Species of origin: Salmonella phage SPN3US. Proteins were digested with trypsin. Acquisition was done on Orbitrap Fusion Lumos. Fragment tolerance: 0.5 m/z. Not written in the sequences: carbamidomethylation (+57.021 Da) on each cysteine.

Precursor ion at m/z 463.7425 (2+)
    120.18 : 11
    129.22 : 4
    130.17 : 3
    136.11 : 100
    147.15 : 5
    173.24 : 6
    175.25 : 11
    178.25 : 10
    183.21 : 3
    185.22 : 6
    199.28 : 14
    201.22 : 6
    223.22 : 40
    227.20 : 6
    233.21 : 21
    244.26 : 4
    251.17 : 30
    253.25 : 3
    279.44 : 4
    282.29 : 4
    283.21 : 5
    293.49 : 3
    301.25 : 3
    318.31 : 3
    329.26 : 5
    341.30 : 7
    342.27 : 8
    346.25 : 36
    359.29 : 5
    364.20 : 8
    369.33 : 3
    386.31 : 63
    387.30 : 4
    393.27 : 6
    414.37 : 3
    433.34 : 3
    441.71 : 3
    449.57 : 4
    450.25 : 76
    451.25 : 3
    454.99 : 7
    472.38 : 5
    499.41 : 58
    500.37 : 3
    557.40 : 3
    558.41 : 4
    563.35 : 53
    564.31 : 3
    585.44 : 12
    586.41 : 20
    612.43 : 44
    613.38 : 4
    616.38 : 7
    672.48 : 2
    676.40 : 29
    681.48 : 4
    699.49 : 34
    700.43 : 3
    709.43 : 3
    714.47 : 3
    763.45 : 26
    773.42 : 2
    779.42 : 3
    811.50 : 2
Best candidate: YSLLGAM(+15.99)R, 0.99
Modifications: oxidation on M7; Mass error: +1.4 ppm; Explained intensity: 39%; Precursor neutral mass: 925.470 Da
Marked peaks:
- 450.25: y4
- 563.35: y5
- 223.22: a2
- 346.25: b3-H2O
- 251.17: b2
- 676.40: y6
- 763.45: y7
- 233.21: b2-H2O
- 175.25: y1
- 364.20: b3
- 393.27: y3
- 564.31: y5 isotope
- 451.25: y4 isotope